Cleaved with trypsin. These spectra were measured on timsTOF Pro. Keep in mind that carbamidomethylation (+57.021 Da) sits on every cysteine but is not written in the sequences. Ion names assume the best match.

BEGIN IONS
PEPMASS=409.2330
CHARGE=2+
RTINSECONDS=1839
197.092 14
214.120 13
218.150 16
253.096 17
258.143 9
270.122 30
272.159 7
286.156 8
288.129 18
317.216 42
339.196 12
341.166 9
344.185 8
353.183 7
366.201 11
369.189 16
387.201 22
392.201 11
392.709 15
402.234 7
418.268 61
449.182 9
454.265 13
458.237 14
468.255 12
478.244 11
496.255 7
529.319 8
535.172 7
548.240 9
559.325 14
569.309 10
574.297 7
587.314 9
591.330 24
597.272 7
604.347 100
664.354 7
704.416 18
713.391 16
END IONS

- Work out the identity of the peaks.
  218.150 → y2
317.216 → y3
418.268 → y4
604.347 → y5
214.120 → b2
197.092 → b2-NH3
272.159 → int(TVA)
387.201 → int(VWT)

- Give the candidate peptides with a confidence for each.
  NVWTVAK - 95%

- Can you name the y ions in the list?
  y2, y3, y4 and y5.

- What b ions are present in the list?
  b2.

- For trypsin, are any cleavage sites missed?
  None present.